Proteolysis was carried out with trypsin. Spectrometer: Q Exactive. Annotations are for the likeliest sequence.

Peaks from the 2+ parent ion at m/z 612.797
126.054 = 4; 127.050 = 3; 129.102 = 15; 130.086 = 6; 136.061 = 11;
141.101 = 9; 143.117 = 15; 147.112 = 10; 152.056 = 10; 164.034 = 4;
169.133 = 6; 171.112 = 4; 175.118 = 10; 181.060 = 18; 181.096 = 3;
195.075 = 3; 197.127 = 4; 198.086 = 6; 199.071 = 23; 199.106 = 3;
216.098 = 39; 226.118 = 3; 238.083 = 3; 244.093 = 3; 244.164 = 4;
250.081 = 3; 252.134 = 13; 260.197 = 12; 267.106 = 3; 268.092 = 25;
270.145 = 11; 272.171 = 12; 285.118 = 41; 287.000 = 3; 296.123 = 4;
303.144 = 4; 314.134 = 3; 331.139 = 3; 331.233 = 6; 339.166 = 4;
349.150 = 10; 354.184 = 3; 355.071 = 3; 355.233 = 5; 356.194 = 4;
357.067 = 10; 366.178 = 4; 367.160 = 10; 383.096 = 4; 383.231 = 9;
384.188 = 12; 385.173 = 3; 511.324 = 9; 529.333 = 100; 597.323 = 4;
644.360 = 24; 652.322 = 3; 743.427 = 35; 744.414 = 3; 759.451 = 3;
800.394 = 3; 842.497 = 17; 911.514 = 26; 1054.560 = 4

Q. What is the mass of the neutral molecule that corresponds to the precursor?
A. The m/z less the proton mass (1.00728), all multiplied by 2, is 1223.579 Da.

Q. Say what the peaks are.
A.
147.112  y1 +K
260.197  y2 +L
331.233  y3 +A
529.333  y5 +PT
644.360  y6 +D
743.427  y7 +V
842.497  y8 +V
216.098  b2 +SQ
383.096  b3 +S(+79.97)
129.102  y1-H2O
130.086  y1-NH3
511.324  y5-H2O
911.514  y9-H3PO4
198.086  b2-H2O
199.071  b2-NH3
285.118  b3-H3PO4
384.188  b4-H3PO4
171.112  PT-CO internal
181.096  PT-H2O internal
199.106  PT internal
252.134  PTA-H2O internal
270.145  PTA internal
296.123  DPT-H2O internal
314.134  DPT internal
383.231  PTAL internal
385.173  DPTA internal

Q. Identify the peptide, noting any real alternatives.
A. SQS(+79.97)VVDPTALK, secure, 99%

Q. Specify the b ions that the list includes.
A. b2 and b3.

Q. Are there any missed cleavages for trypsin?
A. Zero missed sites.